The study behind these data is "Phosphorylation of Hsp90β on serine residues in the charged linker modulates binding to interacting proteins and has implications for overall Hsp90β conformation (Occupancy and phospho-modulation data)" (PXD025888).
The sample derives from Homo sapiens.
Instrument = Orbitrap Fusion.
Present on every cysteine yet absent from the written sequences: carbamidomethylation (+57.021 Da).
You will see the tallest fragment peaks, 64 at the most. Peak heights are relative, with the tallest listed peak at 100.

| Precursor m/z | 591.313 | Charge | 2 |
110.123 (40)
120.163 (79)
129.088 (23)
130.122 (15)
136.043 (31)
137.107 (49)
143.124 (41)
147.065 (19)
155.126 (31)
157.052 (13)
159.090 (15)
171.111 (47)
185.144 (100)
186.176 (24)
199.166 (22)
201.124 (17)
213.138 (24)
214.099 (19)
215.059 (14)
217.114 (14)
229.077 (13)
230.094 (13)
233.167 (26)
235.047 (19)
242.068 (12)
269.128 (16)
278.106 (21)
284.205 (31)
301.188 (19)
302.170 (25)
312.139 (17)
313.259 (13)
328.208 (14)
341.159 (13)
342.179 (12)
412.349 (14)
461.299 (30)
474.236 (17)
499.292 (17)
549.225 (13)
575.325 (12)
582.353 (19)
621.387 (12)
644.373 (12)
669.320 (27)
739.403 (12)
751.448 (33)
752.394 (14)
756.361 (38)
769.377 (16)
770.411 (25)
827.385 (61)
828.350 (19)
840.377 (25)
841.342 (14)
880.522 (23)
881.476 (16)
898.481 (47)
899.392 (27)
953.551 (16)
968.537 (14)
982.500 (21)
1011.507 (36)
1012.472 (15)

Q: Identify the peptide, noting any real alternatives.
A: AVLAASSSYFR(+10) 99%

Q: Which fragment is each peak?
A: b2 at 171.111 | y5 at 669.320 | y6 at 756.361 | y7 at 827.385 | y9 at 1011.507

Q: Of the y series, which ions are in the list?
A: y5, y6, y7 and y9.

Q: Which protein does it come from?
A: Nucleus accumbens-associated protein 1 (NACC1, Q96RE7), residues 46 to 56.

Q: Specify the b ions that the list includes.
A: b2.